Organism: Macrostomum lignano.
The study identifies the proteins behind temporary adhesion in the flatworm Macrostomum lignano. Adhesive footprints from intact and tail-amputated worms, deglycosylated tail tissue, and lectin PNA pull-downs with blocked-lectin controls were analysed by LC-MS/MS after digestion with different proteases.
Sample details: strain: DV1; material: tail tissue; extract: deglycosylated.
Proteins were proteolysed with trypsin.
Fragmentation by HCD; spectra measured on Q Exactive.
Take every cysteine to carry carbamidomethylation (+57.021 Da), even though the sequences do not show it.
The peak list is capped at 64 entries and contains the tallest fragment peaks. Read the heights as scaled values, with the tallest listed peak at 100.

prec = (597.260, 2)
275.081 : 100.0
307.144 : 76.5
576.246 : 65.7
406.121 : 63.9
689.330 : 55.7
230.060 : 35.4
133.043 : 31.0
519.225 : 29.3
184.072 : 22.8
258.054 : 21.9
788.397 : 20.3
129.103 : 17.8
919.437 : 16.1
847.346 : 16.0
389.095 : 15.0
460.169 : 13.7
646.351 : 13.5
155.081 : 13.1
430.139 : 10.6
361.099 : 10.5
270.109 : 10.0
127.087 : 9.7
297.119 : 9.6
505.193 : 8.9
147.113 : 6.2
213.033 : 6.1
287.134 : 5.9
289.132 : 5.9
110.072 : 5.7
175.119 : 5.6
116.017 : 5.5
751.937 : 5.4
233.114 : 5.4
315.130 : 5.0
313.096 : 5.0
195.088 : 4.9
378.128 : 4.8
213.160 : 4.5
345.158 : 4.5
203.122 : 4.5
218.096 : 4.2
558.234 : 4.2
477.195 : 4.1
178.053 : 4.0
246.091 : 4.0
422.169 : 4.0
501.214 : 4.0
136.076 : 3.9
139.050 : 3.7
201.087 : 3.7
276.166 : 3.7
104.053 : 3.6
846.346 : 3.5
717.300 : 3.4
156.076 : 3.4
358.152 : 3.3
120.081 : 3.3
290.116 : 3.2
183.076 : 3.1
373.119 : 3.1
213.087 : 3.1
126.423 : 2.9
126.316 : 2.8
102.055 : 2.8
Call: CNMVLGPDCK 99%
Chemical formula: C47H80N14O16S3
Explained intensity: 73%
Bonds covered: 8 of 9
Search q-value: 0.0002
Measured neutral mass: 1192.505 Da
Identified fragments:
b(2): 275.081
y(2): 307.144
y(5): 576.246
b(3): 406.121
y(6): 689.330
a(1): 133.043
y(4): 519.225
b(2)-NH3: 258.054
y(7): 788.397
y(1)-H2O: 129.103
y(8): 919.437
b(3)-NH3: 389.095
int. GP: 155.081
int. GPDC: 430.139
int. GPD: 270.109
int. GP-CO: 127.087
b(4): 505.193
y(1): 147.113
y(2)-H2O: 289.132
a(3): 378.128
int. VL: 213.160
int. NMV: 345.158
int. NM-CO: 218.096
y(5)-H2O: 558.234
a(4): 477.195
int. NM: 246.091
y(3): 422.169
y(4)-H2O: 501.214
imm. M: 104.053
y(2)-NH3: 290.116
int. PDC: 373.119
int. PD: 213.087